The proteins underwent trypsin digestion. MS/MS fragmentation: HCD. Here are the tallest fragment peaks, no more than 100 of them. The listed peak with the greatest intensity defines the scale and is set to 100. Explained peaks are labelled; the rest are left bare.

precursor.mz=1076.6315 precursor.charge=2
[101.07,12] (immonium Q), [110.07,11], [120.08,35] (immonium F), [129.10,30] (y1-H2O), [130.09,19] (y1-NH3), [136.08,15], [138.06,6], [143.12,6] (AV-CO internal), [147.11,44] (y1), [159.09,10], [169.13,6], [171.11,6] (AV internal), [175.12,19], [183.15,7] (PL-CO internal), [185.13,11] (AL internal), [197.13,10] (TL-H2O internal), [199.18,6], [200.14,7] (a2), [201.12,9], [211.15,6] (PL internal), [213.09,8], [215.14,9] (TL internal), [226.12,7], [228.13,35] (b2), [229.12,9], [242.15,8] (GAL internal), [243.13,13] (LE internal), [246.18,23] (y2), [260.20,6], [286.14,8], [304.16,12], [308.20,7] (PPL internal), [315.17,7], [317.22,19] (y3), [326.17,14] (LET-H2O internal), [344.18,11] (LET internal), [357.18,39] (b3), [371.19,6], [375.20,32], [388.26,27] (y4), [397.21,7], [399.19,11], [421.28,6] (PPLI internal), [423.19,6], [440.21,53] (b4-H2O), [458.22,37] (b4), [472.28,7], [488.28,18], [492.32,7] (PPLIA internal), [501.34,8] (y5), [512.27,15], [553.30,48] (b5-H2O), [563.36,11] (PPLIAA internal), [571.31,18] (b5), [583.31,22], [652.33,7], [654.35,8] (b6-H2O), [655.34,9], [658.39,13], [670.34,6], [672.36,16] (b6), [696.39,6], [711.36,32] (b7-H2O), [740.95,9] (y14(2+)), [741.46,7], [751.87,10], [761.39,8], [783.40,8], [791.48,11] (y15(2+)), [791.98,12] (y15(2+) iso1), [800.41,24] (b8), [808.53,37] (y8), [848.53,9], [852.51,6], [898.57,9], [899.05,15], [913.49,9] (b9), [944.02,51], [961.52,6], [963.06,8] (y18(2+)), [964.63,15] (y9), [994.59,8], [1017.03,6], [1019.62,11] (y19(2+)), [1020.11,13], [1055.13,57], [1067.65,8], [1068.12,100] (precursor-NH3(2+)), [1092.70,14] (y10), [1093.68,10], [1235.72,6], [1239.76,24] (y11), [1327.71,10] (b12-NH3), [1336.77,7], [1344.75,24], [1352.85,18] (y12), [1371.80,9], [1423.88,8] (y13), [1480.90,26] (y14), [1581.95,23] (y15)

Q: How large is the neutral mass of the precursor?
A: 2151.248 Da = 2 × (m/z − 1.00728).

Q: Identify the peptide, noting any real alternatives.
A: (+43.01)-ALETLTGALFQRPPLIAAVK, probability 0.99

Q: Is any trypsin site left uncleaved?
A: Zero missed sites.

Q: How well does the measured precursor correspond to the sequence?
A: With a calculated m/z of 1076.6281, the error comes to +3.2 ppm.